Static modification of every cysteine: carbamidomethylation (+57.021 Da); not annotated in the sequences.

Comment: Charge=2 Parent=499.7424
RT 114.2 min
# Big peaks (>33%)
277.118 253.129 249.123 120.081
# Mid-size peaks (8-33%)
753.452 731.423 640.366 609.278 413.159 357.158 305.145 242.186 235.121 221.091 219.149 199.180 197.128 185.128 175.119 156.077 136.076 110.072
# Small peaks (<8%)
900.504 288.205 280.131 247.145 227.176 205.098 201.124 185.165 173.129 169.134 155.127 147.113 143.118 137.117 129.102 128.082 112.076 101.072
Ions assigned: {"immonium H": 110.072, "immonium F": 120.081, "y1": 156.077, "PV-CO internal": 169.134, "PV internal": 197.128, "y2-H2O": 235.121, "a2": 249.123, "y2": 253.129, "b2": 277.118, "y5^2": 305.145, "PVC internal": 357.158, "y3": 413.159, "y5": 609.278}
Putative IDs:
#1 FEIPVCPH: 99%
Mods: only the fixed ones
From protein: Mitochondrial enolase superfamily member 1 (ENOSF1, Q7L5Y1)
Protein positions: 348-355

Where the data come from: Derived from Homo sapiens. Sample conditions: material: FFPE prostate tissue; extract: whole cell protein extract; method: super-SILAC spike-in, SAX fractionation, Q Exactive. The fragments were produced by HCD.